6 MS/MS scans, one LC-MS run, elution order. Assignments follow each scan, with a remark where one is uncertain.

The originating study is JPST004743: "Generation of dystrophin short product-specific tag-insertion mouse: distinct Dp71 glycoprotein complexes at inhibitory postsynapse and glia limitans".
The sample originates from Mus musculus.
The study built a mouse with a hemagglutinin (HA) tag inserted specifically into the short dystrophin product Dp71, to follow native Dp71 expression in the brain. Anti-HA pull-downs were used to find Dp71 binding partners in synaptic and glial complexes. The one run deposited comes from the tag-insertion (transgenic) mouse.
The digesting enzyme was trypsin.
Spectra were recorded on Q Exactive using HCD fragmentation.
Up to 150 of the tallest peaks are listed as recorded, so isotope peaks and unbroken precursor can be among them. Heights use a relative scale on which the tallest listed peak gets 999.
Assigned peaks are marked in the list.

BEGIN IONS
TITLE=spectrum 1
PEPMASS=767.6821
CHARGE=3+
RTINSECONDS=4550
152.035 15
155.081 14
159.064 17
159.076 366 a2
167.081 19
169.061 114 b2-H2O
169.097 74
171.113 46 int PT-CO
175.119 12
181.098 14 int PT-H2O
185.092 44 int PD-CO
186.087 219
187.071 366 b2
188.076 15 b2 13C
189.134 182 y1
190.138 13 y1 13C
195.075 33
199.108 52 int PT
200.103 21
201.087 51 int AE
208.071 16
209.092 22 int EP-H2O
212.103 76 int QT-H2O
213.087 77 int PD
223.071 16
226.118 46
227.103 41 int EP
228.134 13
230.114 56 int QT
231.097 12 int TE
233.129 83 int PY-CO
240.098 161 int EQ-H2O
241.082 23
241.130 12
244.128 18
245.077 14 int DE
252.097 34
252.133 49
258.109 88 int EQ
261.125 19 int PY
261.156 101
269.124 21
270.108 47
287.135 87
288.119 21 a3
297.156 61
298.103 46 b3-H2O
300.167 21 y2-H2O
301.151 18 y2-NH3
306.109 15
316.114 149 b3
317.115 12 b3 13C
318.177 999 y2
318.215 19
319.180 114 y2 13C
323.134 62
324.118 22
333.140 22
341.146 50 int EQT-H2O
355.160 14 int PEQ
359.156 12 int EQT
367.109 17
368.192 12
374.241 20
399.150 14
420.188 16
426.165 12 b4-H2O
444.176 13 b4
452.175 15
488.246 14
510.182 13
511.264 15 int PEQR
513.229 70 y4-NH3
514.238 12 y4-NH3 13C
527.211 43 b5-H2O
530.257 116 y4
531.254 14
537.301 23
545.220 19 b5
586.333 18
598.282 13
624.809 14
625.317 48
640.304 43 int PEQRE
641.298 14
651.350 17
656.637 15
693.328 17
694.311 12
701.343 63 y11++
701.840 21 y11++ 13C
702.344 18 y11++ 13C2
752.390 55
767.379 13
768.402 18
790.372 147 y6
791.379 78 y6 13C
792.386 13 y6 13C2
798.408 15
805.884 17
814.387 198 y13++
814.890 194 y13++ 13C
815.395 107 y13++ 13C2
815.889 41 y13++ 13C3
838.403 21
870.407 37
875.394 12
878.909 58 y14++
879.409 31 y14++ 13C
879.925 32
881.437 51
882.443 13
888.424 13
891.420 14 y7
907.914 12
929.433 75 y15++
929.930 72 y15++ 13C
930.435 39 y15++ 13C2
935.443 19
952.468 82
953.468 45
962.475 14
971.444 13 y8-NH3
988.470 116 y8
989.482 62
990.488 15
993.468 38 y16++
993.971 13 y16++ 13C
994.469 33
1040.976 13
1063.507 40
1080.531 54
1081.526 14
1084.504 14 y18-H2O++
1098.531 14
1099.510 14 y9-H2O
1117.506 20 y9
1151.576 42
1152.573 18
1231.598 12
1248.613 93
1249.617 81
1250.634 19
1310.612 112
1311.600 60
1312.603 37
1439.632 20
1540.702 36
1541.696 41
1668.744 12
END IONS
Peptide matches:
  DAEQTEPEQREPTPYPDER[+14.0157] [85%]
  another sequence or form [15%]
Formula: C96H145N27O39; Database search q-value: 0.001; Taxon: Mus musculus

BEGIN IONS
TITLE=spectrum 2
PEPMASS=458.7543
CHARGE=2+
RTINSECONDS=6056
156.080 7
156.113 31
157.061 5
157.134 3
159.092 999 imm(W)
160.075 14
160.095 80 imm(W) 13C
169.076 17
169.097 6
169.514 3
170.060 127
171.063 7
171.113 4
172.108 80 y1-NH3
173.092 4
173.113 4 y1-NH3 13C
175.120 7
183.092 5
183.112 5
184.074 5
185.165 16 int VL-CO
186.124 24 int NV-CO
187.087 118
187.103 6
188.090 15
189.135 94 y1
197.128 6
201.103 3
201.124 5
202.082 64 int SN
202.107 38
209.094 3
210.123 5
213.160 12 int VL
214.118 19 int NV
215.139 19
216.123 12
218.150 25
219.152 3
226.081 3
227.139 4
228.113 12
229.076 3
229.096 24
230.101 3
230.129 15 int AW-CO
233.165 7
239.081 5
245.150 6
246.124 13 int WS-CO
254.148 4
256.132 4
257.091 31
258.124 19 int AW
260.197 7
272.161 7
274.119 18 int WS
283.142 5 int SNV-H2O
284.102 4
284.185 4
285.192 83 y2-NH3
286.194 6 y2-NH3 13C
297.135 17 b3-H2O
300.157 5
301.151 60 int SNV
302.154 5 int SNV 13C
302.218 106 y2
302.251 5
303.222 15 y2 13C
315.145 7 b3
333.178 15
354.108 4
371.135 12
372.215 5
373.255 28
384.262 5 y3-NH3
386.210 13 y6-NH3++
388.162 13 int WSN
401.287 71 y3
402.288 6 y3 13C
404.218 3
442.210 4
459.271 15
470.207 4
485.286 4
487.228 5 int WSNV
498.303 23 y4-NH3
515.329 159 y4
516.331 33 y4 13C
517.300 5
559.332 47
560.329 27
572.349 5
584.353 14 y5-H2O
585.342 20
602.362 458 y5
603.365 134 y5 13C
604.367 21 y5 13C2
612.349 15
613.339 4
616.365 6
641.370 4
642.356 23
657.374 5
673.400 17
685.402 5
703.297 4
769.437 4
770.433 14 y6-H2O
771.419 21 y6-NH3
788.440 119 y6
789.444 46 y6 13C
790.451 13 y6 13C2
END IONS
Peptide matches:
  GAWSNVLR[+14.0157] [90%]
Formula: C41H65N13O11; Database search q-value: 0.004

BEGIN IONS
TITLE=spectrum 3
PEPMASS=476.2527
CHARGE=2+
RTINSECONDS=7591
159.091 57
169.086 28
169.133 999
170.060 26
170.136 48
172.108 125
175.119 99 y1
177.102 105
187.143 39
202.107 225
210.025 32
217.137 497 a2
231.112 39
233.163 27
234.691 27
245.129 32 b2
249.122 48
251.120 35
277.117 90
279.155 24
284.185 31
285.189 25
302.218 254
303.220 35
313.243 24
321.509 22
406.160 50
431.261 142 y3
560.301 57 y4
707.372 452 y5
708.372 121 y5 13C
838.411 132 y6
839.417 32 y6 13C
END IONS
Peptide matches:
  LMFEE[+14.0157]LR [40%]
  LMFEELR[+14.0157] [40%]
  another sequence or form [20%]
The site of the modification is ambiguous.

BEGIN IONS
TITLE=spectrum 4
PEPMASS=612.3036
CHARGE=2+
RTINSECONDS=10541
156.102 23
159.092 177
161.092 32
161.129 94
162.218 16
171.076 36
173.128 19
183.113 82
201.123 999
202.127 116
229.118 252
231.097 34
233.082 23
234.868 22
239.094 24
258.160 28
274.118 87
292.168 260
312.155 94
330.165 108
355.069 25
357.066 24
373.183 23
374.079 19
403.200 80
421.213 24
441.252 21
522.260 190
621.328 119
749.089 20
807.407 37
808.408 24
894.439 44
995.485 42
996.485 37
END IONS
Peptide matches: unidentified

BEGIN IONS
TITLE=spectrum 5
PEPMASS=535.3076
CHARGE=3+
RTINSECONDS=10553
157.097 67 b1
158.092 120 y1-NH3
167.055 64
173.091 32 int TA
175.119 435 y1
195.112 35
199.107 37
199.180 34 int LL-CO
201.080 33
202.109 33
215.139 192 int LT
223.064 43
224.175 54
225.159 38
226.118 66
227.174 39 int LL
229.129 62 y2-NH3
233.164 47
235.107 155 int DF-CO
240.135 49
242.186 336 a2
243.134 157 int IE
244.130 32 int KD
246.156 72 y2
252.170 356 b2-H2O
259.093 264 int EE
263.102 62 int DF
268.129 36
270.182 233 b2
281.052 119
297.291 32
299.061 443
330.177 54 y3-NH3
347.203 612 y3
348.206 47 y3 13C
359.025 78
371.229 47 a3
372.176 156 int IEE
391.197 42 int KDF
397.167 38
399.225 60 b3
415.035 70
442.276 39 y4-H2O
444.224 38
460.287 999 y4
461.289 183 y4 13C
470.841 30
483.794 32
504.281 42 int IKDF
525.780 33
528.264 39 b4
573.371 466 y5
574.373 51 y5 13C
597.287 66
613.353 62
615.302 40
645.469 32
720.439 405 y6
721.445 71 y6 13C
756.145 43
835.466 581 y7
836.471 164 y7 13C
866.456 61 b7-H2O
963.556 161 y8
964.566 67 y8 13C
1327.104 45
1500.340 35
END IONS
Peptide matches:
  [+27.9949]-KIEEIKDFLLTAR [85%]
  another sequence or form [15%]
Formula: C73H122N18O22; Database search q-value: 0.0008; Taxon: Mus musculus

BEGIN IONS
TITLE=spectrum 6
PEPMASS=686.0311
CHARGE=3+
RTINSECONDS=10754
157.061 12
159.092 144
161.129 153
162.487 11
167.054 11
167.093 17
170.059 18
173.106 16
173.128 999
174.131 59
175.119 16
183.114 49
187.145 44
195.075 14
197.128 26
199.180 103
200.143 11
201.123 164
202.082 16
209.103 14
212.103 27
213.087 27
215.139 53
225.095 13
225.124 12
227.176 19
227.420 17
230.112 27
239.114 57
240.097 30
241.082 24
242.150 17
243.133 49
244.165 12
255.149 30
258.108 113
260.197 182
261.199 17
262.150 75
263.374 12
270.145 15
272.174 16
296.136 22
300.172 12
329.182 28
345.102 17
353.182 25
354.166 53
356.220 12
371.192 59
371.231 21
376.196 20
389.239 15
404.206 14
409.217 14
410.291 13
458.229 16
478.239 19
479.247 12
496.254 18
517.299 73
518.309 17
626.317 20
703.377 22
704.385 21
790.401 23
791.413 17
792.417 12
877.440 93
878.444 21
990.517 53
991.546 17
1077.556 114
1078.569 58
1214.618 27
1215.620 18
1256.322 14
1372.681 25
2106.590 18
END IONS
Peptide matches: no peptide assigned